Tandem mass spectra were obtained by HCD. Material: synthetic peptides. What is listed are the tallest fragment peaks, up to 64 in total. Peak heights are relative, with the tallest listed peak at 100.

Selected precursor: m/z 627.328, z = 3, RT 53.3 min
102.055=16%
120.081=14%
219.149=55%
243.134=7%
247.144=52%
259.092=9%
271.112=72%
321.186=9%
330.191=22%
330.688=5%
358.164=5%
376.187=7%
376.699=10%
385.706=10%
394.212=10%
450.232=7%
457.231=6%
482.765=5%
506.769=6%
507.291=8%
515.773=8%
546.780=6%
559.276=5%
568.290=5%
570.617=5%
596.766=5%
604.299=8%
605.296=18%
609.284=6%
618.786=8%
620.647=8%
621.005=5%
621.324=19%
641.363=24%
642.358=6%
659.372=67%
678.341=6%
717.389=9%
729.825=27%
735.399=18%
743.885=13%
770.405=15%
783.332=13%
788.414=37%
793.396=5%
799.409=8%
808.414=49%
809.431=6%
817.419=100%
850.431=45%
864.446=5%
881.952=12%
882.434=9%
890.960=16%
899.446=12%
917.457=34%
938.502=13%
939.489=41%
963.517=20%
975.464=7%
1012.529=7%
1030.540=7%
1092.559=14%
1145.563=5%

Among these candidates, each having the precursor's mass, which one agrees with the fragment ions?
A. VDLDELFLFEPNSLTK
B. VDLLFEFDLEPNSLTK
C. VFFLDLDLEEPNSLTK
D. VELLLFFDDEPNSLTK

Choice C (VFFLDLDLEEPNSLTK).

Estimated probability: 0.99
Ions assigned: y14^2 at 817.419; y6 at 659.372; a2 at 219.149; b2 at 247.144; y14-H2O^2 at 808.414; b7 at 850.431; y7 at 788.414; y8 at 917.457; y6-H2O at 641.363; y6^2 at 330.191; b8 at 963.517; prec-H2O^3 at 621.324; immonium E at 102.055; y15^2 at 890.960; y7-H2O at 770.405; b9 at 1092.559; immonium F at 120.081; y13^2 at 743.885; y8-H2O at 899.446; y15-H2O^2 at 881.952; y7-H2O^2 at 385.706; b3 at 394.212; y15-NH3^2 at 882.434; y6-H2O^2 at 321.186; int(EE) at 259.092; b6-H2O at 717.389; b4 at 507.291; y9^2 at 515.773; y9 at 1030.540; int(FLD) at 376.187; y9-H2O at 1012.529; int(LE) at 243.134; y9-H2O^2 at 506.769; y12-H2O^2 at 678.341; int(LDLD) at 457.231; y10 at 1145.563